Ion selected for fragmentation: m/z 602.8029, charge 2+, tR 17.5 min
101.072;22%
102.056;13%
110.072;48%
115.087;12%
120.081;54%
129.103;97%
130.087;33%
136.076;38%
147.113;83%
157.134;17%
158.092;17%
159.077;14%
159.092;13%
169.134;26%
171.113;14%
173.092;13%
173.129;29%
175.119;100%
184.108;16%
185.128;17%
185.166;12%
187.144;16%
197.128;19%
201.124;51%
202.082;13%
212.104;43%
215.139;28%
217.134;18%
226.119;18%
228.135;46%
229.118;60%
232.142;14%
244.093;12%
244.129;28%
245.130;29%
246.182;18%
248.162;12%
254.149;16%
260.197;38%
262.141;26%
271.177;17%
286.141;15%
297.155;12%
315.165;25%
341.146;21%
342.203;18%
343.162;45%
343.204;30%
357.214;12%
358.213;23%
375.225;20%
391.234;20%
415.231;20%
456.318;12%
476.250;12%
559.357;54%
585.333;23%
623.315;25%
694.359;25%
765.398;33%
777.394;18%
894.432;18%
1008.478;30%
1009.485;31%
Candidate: VPNEAAFETAR, probability 0.99
Modified residues: none | Calculated mass: 1203.5884 Da | Matched intensity: 24% | Bonds covered: 7 of 10
Interpreted peaks: 175.119 y1, 476.250 y4, 623.315 y5, 694.359 y6, 765.398 y7, 894.432 y8, 1008.478 y9, 197.128 b2, 158.092 y1-NH3, 169.134 a2, 341.146 internal PNE, 102.056 E immonium, 120.081 F immonium, 1009.485 y9 iso1

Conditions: A metaproteomics workflow combining differential centrifugation, filtration and free-flow isoelectric focusing (FFIEF) was developed to reduce host interference and enrich low-abundant bacteria in saliva. Pooled saliva microbiome samples from healthy subjects and lung cancer patients were fractionated into 8 FFIEF fractions and compared to characterise lung cancer-associated bacteria and functions. The peptides result from digestion with trypsin. Instrument: Q Exactive Plus (fragmentation by HCD).